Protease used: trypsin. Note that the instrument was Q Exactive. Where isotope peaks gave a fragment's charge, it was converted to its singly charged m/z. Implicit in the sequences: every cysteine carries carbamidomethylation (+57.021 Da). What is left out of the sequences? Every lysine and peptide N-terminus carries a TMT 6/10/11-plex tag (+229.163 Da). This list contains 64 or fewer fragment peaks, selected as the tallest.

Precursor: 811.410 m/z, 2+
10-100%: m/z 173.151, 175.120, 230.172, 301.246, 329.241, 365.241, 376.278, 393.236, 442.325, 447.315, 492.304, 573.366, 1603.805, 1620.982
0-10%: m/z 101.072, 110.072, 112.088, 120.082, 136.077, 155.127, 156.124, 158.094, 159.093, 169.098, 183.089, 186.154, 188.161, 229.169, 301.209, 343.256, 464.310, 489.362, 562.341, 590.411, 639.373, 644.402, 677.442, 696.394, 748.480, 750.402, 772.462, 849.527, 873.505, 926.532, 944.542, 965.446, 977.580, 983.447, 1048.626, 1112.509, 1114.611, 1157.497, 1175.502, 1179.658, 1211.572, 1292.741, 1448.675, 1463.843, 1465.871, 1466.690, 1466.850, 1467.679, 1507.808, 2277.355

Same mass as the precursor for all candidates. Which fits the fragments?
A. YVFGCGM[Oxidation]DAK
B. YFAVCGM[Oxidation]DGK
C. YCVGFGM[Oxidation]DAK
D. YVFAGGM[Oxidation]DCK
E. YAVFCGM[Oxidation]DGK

Candidate A: YVFGCGM[Oxidation]DAK.

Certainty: 99%
Peak identities: cleaved tag = 230.17 | y1 = 376.28 | b1 = 393.24 | y2 = 447.32 | b2 = 492.30 | a1 = 365.24 | imm(F) = 120.08 | b3 = 639.37 | imm(Y) = 136.08 | b8-H2O = 1157.50 | a2 = 464.31 | y8-H2O = 1112.51 | y3 = 562.34 | y9-H2O = 1211.57 | y7-H2O = 965.45 | b8 = 1175.50 | b4 = 696.39 | y7 = 983.45